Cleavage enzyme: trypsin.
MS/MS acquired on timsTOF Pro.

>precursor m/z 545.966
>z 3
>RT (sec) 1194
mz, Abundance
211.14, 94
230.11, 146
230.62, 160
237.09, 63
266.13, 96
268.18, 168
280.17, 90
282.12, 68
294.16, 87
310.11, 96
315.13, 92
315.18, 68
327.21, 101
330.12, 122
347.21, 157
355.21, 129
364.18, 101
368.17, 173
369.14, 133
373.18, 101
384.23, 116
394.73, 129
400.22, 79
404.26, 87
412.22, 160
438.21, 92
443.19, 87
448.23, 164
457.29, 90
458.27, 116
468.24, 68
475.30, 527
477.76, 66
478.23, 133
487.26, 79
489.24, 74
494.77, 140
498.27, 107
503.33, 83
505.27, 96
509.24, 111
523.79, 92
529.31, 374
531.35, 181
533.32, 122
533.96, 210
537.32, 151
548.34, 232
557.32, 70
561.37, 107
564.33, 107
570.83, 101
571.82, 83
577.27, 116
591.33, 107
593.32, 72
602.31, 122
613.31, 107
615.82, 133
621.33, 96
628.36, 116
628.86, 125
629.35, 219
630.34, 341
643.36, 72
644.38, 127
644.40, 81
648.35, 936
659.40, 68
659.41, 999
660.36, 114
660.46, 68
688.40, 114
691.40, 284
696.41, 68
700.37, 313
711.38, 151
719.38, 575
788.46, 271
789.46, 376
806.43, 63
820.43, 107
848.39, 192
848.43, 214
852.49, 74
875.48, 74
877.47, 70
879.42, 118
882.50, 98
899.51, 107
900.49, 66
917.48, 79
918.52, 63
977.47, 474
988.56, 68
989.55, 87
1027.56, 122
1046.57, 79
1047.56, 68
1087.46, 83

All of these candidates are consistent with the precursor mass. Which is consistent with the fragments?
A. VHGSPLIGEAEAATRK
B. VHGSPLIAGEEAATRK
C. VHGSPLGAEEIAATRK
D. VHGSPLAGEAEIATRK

VHGSPLGAEEIAATRK, labeled C.

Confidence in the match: high
What each peak is: 211.14 -> internal PL, 230.62 -> b5-H2O 2+, 282.12 -> internal HGS, 294.16 -> b3, 394.73 -> y7 2+, 404.26 -> y3, 457.29 -> y4-H2O, 458.27 -> y4-NH3, 475.30 -> y4, 478.23 -> b5, 489.24 -> b10 2+, 494.77 -> y9 2+, 529.31 -> y5-NH3, 570.83 -> y11-H2O 2+, 591.33 -> b6, 628.36 -> y12 2+, 628.86 -> y12 2+ iso1, 630.34 -> b7-H2O, 648.35 -> b7, 659.41 -> y6, 700.37 -> y14 2+, 719.38 -> b8, 788.46 -> y7, 820.43 -> a9, 848.43 -> b9, 900.49 -> y8-NH3, 977.47 -> b10, 988.56 -> y9, 1027.56 -> y10-H2O